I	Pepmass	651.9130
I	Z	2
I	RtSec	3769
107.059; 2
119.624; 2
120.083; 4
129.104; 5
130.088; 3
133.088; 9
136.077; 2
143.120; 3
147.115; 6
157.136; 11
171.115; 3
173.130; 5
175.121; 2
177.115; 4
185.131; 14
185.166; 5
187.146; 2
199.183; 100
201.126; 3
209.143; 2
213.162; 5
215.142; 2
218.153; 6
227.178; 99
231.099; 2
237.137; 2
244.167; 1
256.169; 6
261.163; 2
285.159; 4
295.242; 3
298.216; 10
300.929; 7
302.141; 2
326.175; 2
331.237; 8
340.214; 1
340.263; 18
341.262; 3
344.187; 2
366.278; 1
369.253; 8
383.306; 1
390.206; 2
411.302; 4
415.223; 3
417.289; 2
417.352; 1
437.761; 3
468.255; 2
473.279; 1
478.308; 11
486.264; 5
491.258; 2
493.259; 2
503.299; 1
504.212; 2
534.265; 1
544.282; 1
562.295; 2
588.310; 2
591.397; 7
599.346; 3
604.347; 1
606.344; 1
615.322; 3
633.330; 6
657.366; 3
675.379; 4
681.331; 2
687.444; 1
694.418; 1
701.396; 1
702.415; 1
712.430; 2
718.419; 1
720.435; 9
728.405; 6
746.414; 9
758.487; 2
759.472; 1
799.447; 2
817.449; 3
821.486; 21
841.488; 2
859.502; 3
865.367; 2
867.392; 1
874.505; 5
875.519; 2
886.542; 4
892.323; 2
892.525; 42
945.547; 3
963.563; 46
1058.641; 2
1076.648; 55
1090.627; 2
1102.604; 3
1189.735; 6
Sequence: ILLAATELFLAK, probability 99%
Elemental formula: C63H107N13O16; Calculated monoisotopic mass: 1301.7959 Da; Mass error: +11.9 ppm; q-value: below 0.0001; Measured neutral mass: 1301.811 Da; Stretches of unproven order: none
Peak annotations: 199.183 = a2+, 227.178 = b2+, 1076.648 = y10+, 963.563 = y9+, 892.525 = y8+, 821.486 = y7+, 340.263 = b3+, 185.131 = internal LA, 478.308 = y4+, 157.136 = internal LA-CO, 298.216 = internal LLA, 720.435 = y6+, 331.237 = y3+, 369.253 = internal LLAA, 591.397 = y5+, 147.115 = y1+, 218.153 = y2+, 256.169 = internal LAA, 1189.735 = y11+, 129.104 = y1-H2O+, 120.083 = imm(F), 411.302 = b4+, 201.126 = y2-NH3+, 130.088 = y1-NH3+, 415.223 = internal ATEL, 437.761 = y8-H2O++, 945.547 = y9-H2O+, 344.187 = internal TEL, 1058.641 = y10-H2O+, 326.175 = internal TEL-H2O, 491.258 = internal TELF, 302.141 = internal ATE, 712.430 = b7+, 261.163 = internal LF, 390.206 = internal ELF, 231.099 = internal TE, 694.418 = b7-H2O+, 473.279 = y9-H2O++, 383.306 = a4+

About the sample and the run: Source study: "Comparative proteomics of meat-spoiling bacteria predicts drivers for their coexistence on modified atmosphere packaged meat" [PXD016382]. Conditions of this sample: material: bacterial cells; medium: meat simulation medium; time: exponential growth phase. Enzymatic digestion was performed using trypsin. The peptide ions were fragmented by HCD; the mass spectrometer was Q Exactive HF-X.